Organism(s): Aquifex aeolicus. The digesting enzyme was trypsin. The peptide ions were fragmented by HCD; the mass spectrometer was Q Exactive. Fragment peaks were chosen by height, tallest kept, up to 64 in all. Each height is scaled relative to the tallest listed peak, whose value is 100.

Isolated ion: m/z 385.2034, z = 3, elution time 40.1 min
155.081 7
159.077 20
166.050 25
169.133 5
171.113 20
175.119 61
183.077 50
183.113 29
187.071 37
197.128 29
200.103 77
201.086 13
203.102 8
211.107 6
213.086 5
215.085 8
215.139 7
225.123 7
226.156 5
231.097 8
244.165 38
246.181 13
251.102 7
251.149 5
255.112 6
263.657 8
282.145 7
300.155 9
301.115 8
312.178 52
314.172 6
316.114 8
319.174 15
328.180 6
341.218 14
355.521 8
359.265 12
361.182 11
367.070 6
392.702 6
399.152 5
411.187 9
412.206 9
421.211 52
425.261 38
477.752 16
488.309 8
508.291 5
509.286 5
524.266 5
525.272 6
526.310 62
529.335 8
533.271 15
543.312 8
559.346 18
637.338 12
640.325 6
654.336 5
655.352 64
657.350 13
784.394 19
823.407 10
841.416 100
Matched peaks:
- 175.119: y1 +R
- 312.178: y2 +H
- 425.261: y3 +I
- 526.310: y4 +T
- 263.657: y4^2
- 655.352: y5 +E
- 328.180: y5^2
- 784.394: y6 +E
- 392.702: y6^2
- 841.416: y7 +G
- 421.211: y7^2
- 477.752: y8^2 +I
- 200.103: b2 +AQ
- 509.286: y4-NH3
- 637.338: y5-H2O
- 319.174: y5-H2O^2
- 823.407: y7-H2O
- 412.206: y7-H2O^2
- 533.271: y9-NH3^2
- 183.077: b2-NH3
- 159.077: internal GE-CO
- 171.113: internal IG
- 187.071: internal GE
- 197.128: internal TI-H2O
- 203.102: internal ET-CO
- 213.086: internal ET-H2O
- 215.139: internal TI
- 231.097: internal ET
- 251.149: internal IH
- 282.145: internal IGE-H2O
- 300.155: internal IGE
- 316.114: internal GEE
Putative peptide: AQIGEETIHR
Certainty: 0.99
Modified residues: none; Precursor mass error: -0.3 ppm; Matched intensity: 72%; Bonds covered: 8 of 9; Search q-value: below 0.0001; Order taken from the database: A1-Q2